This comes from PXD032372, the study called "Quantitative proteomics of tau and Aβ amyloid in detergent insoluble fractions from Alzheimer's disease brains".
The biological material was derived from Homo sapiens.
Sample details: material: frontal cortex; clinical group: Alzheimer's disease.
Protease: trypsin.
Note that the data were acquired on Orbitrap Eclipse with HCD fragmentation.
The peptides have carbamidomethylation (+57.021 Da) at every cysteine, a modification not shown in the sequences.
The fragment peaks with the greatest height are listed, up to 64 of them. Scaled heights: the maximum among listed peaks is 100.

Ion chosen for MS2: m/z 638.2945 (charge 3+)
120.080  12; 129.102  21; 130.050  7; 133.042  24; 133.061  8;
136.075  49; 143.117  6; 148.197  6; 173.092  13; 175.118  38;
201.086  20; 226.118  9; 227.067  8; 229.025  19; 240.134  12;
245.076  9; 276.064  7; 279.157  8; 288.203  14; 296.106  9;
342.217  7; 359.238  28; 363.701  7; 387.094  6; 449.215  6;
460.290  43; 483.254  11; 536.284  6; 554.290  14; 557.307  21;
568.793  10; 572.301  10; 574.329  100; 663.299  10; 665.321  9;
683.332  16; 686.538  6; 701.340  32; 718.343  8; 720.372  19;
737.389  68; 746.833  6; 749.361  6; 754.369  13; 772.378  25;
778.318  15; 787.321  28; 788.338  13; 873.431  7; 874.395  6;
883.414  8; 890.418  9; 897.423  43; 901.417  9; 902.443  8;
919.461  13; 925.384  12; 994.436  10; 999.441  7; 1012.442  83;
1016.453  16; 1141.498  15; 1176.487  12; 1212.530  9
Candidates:
1. EKGSVAEAEDCYNTALR [confident, 99%]
PTMs: only the fixed ones
Chemical formula: C78H125N23O31S
Monoisotopic mass: 1911.8633 Da
Precursor mass error: -0.8 ppm
Matched intensity: 75%
Bond coverage: 11 of 16
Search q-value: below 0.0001
Protein match: UDP-N-acetylglucosamine--peptide N-acetylglucosaminyltransferase 110 kDa subunit (OGT, O15294)
Location: 305-321
Organism: Homo sapiens
Peak identities: 133.042 (C(cam) immonium), 136.075 (Y immonium), 173.092 (int TA), 175.118 (y1), 201.086 (int AE), 227.067 (int ED-H2O), 240.134 (b2-H2O), 245.076 (int ED), 276.064 (int DC), 279.157 (y5-NH3++), 288.203 (y2), 342.217 (y3-NH3), 359.238 (y3), 449.215 (y7++), 460.290 (y4), 483.254 (b5-H2O), 554.290 (b6-H2O), 557.307 (y5-NH3), 572.301 (b6), 574.329 (y5), 683.332 (b7-H2O), 701.340 (b7), 720.372 (y6-NH3), 737.389 (y6), 754.369 (b8-H2O), 772.378 (b8), 873.431 (a9), 883.414 (b9-H2O), 897.423 (y7), 901.417 (b9), 994.436 (y8-H2O), 999.441 (b10-NH3), 1012.442 (y8), 1016.453 (b10), 1141.498 (y9), 1176.487 (b11), 1212.530 (y10)